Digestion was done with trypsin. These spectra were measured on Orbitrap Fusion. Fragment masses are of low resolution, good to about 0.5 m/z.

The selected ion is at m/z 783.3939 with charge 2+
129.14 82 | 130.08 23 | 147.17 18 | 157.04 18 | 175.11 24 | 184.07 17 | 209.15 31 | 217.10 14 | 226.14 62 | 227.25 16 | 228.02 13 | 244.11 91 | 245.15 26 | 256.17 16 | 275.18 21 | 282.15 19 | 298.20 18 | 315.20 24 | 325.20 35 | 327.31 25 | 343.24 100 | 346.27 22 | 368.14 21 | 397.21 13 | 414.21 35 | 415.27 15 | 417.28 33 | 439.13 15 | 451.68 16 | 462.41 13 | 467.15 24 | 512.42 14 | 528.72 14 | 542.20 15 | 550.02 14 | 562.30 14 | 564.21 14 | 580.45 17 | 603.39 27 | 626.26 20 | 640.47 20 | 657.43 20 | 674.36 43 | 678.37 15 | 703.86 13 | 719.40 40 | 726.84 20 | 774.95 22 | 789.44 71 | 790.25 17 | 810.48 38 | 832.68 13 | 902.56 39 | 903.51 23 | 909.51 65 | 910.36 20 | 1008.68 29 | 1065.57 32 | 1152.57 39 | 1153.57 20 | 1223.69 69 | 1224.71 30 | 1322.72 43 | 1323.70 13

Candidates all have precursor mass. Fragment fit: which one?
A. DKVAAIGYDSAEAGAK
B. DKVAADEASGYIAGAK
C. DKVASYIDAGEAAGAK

Answer: C

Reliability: very strong, 99%
Fragment matches: 147.17 -> y1, 275.18 -> y3, 346.27 -> y4, 417.28 -> y5, 603.39 -> y7, 674.36 -> y8, 789.44 -> y9, 902.56 -> y10, 451.68 -> y10++, 1065.57 -> y11, 1152.57 -> y12, 1223.69 -> y13, 1322.72 -> y14, 244.11 -> b2, 343.24 -> b3, 414.21 -> b4, 129.14 -> y1-H2O, 226.14 -> b2-H2O, 325.20 -> b3-H2O, 397.21 -> b4-NH3, 315.20 -> a3, 790.25 -> y9 M+1, 903.51 -> y10 M+1, 1153.57 -> y12 M+1, 1224.71 -> y13 M+1, 1323.70 -> y14 M+1